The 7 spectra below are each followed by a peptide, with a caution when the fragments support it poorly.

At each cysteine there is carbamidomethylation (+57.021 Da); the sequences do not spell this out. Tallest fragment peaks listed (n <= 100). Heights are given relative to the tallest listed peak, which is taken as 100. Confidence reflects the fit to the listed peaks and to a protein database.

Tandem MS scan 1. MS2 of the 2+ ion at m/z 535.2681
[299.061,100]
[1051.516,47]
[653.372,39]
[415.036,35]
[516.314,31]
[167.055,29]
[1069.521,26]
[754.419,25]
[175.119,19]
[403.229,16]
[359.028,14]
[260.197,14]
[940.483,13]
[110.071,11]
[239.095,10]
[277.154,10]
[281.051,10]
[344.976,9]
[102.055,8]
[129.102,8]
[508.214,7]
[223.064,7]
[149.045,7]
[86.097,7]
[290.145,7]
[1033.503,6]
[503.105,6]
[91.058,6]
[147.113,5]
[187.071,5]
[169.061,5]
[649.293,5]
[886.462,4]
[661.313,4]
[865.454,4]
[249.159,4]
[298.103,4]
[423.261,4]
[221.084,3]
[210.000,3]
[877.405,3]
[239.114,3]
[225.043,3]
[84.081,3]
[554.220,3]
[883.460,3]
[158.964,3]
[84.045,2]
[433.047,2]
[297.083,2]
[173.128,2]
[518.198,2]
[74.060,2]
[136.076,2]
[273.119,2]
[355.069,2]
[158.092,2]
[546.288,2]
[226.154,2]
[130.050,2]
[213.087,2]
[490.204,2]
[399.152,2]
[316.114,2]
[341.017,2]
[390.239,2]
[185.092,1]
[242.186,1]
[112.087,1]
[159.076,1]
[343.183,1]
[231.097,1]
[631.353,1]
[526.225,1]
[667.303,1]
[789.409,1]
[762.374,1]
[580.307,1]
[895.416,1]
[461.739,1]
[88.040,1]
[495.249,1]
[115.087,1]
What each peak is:
- Imm-T, 74.060
- Imm-E-H2O, 84.045
- Imm-L/I, 86.097
- Imm-D, 88.040
- a1, 102.055
- Imm-H, 110.071
- Imm-R-NH3, 112.087
- y1-NH3, 158.092
- a2, 159.076
- b2-H2O, 169.061
- y1, 175.119
- b2, 187.071
- y2-NH3, 273.119
- y2, 290.145
- b3-H2O, 298.103
- b3, 316.114
- b4-H2O, 399.152
- y3, 403.229
- y8-H2O++, 461.739
- y4, 516.314
- a5, 526.225
- b5, 554.220
- b6-H2O, 649.293
- y5, 653.372
- b6, 667.303
- y6, 754.419
- b7-H2O, 762.374
- y7-H2O, 865.454
- b8-H2O, 877.405
- y7, 883.460
- b8, 895.416
- y8, 940.483
- p, 1069.521
First choice: EGETHLIDR
Confidence in the match: 99%

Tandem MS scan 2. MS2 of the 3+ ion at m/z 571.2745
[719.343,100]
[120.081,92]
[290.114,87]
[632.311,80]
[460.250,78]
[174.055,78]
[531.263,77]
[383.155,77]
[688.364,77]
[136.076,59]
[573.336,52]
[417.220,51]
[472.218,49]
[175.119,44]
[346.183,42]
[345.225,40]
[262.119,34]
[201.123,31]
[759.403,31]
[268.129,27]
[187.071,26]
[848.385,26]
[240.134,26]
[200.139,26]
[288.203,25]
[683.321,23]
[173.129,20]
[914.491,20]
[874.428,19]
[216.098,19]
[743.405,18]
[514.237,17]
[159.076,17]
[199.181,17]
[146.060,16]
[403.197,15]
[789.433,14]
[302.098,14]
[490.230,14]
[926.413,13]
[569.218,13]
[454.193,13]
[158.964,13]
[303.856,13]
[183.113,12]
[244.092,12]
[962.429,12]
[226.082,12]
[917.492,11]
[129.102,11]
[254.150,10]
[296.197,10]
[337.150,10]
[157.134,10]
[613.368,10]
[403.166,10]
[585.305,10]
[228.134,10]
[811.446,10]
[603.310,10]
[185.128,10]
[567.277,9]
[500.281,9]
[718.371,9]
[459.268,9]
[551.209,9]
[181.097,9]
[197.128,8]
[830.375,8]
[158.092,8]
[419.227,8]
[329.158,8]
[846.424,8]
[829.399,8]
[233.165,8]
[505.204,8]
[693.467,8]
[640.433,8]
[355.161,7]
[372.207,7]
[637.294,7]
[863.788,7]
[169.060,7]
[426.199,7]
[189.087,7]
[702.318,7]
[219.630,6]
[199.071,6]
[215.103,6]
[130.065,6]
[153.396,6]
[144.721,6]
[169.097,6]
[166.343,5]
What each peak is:
- Imm-F, 120.081
- y1-NH3, 158.092
- y1, 175.119
- a2, 262.119
- b2, 290.114
- y3-NH3, 329.158
- y3, 346.183
- b3, 403.197
- y4, 417.220
- b4-H2O, 472.218
- b4, 490.230
- y5-NH3, 514.237
- y5, 531.263
- b5-H2O, 585.305
- b5, 603.310
- y6, 632.311
- y7-NH3, 702.318
- y7, 719.343
- y8-H2O, 830.375
- y8, 848.385
- y9, 962.429
First choice: AW(diox)ISLFNESTNAGNR
Confidence in the match: 90%

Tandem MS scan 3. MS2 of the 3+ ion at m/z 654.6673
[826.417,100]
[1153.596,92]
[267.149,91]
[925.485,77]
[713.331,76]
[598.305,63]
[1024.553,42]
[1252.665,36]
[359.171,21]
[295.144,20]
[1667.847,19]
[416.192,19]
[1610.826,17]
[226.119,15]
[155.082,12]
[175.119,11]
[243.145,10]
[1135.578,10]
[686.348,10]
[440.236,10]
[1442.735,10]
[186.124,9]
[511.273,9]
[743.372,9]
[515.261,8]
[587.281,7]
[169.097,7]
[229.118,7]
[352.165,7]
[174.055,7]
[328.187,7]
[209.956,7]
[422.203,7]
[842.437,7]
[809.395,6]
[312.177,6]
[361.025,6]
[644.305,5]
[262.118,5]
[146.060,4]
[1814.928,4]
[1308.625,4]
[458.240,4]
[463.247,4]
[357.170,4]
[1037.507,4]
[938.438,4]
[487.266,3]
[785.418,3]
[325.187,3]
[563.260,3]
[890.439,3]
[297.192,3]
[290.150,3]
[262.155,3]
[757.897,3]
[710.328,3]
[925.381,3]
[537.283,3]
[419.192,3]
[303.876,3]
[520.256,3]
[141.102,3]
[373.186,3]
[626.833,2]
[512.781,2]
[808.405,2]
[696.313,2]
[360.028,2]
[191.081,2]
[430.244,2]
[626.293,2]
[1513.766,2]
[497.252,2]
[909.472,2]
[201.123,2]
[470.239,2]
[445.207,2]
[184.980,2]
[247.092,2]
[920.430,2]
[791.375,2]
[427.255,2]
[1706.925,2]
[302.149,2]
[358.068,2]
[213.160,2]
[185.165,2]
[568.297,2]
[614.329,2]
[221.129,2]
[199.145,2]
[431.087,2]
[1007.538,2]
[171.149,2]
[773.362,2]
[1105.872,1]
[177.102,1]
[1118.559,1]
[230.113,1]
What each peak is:
- PA-CO internal, 141.102
- GP internal, 155.082
- PA internal, 169.097
- VV-CO internal, 171.149
- y1, 175.119
- VI-CO internal, 185.165
- VV internal, 199.145
- VE-CO internal, 201.123
- VI internal, 213.160
- GPA internal, 226.119
- VE internal, 229.118
- AW(kyn) internal, 262.118
- W(kyn)V-CO internal, 262.155
- a2, 267.149
- W(kyn)V internal, 290.150
- b2, 295.144
- FGP internal, 302.149
- y2, 312.177
- VEV internal, 328.187
- b3, 352.165
- y6++, 357.170
- PAW(kyn) internal, 359.171
- FGPA internal, 373.186
- GPAW(kyn) internal, 416.192
- W(kyn)VE internal, 419.192
- VEVV internal, 427.255
- y3, 440.236
- PAW(kyn)V internal, 458.240
- y8++, 463.247
- y4, 511.273
- y9++, 512.781
- b5, 520.256
- y10-H2O++, 568.297
- PAW(kyn)VE internal, 587.281
- y5, 598.305
- y11++, 626.833
- PAW(kyn)VEV internal, 686.348
- b6, 710.328
- y6, 713.331
- y7-H2O, 808.405
- b7, 809.395
- y7, 826.417
- b8-H2O, 920.430
- y8, 925.485
- b8, 938.438
- y9, 1024.553
- b9, 1037.507
- b10-H2O, 1118.559
- y10-H2O, 1135.578
- y10, 1153.596
- y11, 1252.665
- y12, 1442.735
- y13, 1513.766
- y14, 1610.826
- y15, 1667.847
- y16, 1814.928
First choice: FFGPAW(kyn)VEVVIDSAQHR
Confidence in the match: 90%

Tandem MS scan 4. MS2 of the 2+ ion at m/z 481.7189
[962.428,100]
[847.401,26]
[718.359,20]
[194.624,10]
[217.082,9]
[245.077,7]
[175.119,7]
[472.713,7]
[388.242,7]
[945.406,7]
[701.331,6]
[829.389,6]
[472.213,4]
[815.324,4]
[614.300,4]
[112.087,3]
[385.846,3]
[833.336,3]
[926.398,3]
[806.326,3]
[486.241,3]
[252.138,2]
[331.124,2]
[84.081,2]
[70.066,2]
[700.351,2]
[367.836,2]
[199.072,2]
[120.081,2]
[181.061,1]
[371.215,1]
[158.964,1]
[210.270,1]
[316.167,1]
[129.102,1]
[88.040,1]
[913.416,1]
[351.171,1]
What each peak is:
- a1, 88.040
- Imm-R-NH3, 112.087
- y1, 175.119
- a2, 217.082
- b2, 245.077
- y4++, 252.138
- y6++, 316.167
- SGAD internal, 331.124
- y7-NH3++, 351.171
- y3-NH3, 371.215
- y3, 388.242
- p-H2O++, 472.713
- y4-NH3, 486.241
- y6-NH3, 614.300
- y7-H2O, 700.351
- y7-NH3, 701.331
- y7, 718.359
- y8-H2O, 829.389
- y8, 847.401
- p, 962.428
First choice: DESGADGRR
Confidence in the match: 99%

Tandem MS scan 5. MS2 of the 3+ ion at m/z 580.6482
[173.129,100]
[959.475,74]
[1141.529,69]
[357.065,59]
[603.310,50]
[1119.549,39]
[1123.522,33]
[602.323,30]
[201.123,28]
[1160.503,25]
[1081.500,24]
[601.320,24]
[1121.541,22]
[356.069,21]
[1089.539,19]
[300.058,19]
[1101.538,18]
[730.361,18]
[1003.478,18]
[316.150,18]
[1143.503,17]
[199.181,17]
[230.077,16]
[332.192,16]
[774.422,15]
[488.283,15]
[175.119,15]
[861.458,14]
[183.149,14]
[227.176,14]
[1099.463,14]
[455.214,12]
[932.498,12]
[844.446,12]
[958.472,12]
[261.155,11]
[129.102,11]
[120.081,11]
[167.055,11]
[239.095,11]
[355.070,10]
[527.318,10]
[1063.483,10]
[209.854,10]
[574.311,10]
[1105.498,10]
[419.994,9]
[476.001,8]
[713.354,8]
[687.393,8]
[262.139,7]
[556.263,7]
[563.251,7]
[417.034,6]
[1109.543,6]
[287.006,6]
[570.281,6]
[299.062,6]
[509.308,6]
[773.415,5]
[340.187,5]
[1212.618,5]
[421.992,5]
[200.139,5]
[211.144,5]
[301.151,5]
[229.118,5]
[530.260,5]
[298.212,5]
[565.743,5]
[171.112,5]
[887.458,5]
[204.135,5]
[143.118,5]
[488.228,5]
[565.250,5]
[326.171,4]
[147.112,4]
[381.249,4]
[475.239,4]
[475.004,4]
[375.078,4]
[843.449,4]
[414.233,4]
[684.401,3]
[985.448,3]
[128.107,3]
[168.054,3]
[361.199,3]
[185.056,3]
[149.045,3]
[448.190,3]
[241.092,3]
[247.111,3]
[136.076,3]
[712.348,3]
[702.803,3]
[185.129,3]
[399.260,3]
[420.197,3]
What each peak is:
- y1-H2O, 129.102
- y1, 147.112
- a2, 199.181
- y2, 204.135
- b2, 227.176
- y3, 261.155
- b3, 298.212
- y4, 332.192
- b4-H2O, 381.249
- b4, 399.260
- y5-NH3, 414.233
- y6, 488.283
- b5-H2O, 509.308
- b5, 527.318
- p-H2O+++, 574.311
- y7, 603.310
- y9, 773.415
- y9 isotope, 774.422
- y10, 887.458
- y13, 1212.618
First choice: LLATQPIDNGIDGVAGGK via the M+1 peak
Confidence in the match: 95%

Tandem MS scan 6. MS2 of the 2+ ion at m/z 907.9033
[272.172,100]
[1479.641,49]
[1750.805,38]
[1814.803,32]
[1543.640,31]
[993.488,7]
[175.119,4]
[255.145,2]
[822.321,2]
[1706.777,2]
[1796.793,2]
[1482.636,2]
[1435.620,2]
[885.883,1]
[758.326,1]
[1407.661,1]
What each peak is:
- y1, 175.119
- y2-NH3, 255.145
- y2, 272.172
- y7-CH4SO, 758.326
- y7, 822.321
- b9, 993.488
- y13-CH4SO, 1479.641
- b14, 1543.640
- p, 1814.803
First choice: TGLTLEQIDAM(ox)GCDPR, carrying a sodium ion in place of a proton (+21.982 Da) at an undetermined site
Confidence in the match: 40%

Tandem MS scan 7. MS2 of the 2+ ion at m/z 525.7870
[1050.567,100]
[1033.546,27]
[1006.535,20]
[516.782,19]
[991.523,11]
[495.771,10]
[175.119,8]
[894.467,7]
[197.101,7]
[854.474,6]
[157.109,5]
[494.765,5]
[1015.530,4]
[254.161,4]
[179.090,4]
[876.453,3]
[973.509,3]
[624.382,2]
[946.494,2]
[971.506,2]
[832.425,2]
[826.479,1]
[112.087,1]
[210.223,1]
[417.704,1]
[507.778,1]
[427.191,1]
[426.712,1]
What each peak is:
- Imm-R-NH3, 112.087
- y1-H2O, 157.109
- y1, 175.119
- b2, 254.161
- y3, 427.191
- p-H2O++, 516.782
- b5, 624.382
- b7, 876.453
- y7, 894.467
- p, 1050.567
First choice: RPLKETER with a sodium ion in place of a proton (+21.982 Da); the site is not settled
Confidence in the match: 75%

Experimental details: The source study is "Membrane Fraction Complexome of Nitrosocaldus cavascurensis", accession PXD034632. This sample is of Candidatus Nitrosocaldus cavascurensis origin. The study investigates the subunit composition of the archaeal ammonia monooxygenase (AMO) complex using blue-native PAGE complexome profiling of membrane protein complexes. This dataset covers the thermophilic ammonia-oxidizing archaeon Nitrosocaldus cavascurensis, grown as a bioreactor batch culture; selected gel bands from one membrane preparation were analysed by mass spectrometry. The digest was prepared with trypsin. MS instrument: Q Exactive HF. Multiply charged fragments may be listed at their singly charged m/z, since the data were charge-deconvoluted.